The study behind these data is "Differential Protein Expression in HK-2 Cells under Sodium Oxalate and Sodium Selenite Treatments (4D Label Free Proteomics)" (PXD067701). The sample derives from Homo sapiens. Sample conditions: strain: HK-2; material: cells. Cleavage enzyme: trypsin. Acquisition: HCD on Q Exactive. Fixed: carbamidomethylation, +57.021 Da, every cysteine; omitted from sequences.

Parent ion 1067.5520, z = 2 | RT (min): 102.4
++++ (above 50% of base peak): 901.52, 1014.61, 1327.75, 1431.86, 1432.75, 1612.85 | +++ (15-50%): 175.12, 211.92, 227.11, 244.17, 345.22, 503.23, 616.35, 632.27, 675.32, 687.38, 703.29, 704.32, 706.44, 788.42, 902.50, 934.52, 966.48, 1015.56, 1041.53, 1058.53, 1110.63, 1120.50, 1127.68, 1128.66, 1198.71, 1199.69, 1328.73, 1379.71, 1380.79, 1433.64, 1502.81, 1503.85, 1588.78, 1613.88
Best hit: TCESDTLEALLLTASERPK
Assignment confidence: strong, 90%
Calculated mass: 2133.0623 Da
Intensity explained: 19%
Species: Homo sapiens
Fragment assignments: {"y5": 616.35, "y6": 687.38, "y7": 788.42, "y10": 1127.68, "y11": 1198.71, "y12": 1327.75, "p-H2O(2+)": 1058.53}